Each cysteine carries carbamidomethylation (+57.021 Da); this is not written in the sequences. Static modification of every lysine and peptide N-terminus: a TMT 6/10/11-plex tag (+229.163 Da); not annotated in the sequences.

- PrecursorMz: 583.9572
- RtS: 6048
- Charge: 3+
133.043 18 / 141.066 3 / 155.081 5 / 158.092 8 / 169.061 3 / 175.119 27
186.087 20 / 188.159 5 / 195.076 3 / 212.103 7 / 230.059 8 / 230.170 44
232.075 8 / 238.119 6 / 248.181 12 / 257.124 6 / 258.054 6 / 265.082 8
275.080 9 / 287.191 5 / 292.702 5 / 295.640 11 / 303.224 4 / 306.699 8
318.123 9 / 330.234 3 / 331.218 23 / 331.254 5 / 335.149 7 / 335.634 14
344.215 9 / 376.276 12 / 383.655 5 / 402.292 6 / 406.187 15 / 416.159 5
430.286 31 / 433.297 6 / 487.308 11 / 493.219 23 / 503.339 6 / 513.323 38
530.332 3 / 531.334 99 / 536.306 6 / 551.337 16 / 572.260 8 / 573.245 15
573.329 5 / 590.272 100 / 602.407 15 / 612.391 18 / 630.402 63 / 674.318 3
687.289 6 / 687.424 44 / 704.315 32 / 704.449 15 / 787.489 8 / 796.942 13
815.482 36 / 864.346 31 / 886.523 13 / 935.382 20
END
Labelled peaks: y1+ +R = 175.119, y2+ +C = 335.149, y3+ +A = 406.187, y4+ +S = 493.219, y5+ +P = 590.272, y5++ = 295.640, y6+ +N = 704.315, y7+ +C = 864.346, y8+ +A = 935.382, b1+ +T = 331.218, b2+ +V = 430.286, b3+ +T = 531.334, b4+ +V = 630.402, b5+ +G = 687.424, b6+ +Q = 815.482, b7+ +A = 886.523, y1-NH3+ = 158.092, y2-NH3+ = 318.123, y5-H2O+ = 572.260, y5-NH3+ = 573.245, y6-NH3+ = 687.289, b3-H2O+ = 513.323, b4-H2O+ = 612.391, a1+ = 303.224, a2+ = 402.292, a3+ = 503.339, a4+ = 602.407, a6+ = 787.489, int GQ = 186.087, int NP = 212.103, int AC = 232.075, int GQA = 257.124, int CN = 275.080, int PSAC = 416.159, imm C(cam) = 133.043, whole tag = 230.170
Peptide call: TVTVGQACNPSACR
Confidence: near certain, 99%
Mods: only the fixed ones
Molecular formula: C67[13C]4H121N22[15N]O24S2
Calculated monoisotopic mass: 1748.8501 Da
Error: -0.2 ppm
Intensity explained: 81%
Cleavages seen: 13 of 13
Species: Homo sapiens
Measured neutral mass: 1748.850 Da
Peptide ends: one end was not made by the enzyme
Order not shown by the fragments: none

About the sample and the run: Sample organism: Homo sapiens. Sample conditions: material: lung tissue; clinical group: never-smoker lung adenocarcinoma without EGFR or ALK alteration; extract: tryptic peptides, high-pH reversed-phase fraction, global proteome; fraction: 15. Cleaved with trypsin. Instrument used: Q Exactive. Fragmentation used: HCD.